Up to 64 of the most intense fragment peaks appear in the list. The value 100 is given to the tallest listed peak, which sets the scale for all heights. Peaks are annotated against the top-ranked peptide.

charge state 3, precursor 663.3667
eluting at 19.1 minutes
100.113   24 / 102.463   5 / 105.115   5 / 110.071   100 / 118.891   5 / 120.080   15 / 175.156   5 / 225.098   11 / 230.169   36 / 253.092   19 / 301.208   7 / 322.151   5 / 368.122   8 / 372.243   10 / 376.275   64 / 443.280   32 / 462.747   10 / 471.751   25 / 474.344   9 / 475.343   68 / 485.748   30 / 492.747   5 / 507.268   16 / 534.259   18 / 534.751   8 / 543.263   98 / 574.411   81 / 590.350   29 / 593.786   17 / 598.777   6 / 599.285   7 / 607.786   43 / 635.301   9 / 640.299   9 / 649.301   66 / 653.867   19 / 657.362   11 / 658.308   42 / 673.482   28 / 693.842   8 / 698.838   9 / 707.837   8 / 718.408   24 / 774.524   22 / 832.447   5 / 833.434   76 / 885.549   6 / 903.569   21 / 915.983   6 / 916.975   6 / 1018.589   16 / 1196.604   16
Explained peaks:
* 376.275 = y1 +K(+229.16)
* 475.343 = y2 +V
* 574.411 = y3 +V
* 673.482 = y4 +V
* 774.524 = y5 +T
* 903.569 = y6 +E
* 1018.589 = y7 +D
* 301.208 = b1 +(+229.16)-A
* 372.243 = b2 +A
* 443.280 = b3 +A
* 590.350 = b4 +F
* 718.408 = b5 +Q
* 833.434 = b6 +D
* 485.748 = b7^2+ +H
* 543.263 = b8^2+ +D
* 607.786 = b9^2+ +E
* 658.308 = b10^2+ +T
* 707.837 = b11^2+ +V
* 885.549 = y6-H2O
* 534.259 = b8-H2O^2+
* 534.751 = b8-NH3^2+
* 598.777 = b9-H2O^2+
* 649.301 = b10-H2O^2+
* 698.838 = b11-H2O^2+
* 657.362 = prec-H2O^3+
* 225.098 = int. DH-CO
* 253.092 = int. DH
* 368.122 = int. DHD
* 110.071 = imm H
* 120.080 = imm F
* 230.169 = intact tag
Putative peptide: (+229.16)-AAAFQDHDETVVVK(+229.16), probability 0.99
Molecular formula: C83[13C]8H144N20[15N]2O27; Precursor error: +0.1 ppm; Matched intensity: 83%; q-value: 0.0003; From protein: Talin-1 (TLN1, P54939); Residues: 2476-2489; Observed mass: 1987.078 Da; Order not shown by the fragments: none

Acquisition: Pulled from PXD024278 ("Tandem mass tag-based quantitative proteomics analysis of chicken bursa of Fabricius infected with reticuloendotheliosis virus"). Sample species: Gallus gallus. Conditions of this sample: strain: specific-pathogen-free chicken; material: bursa of Fabricius; fraction: 5. The digestion used trypsin. Spectra were recorded on Q Exactive Plus using HCD fragmentation.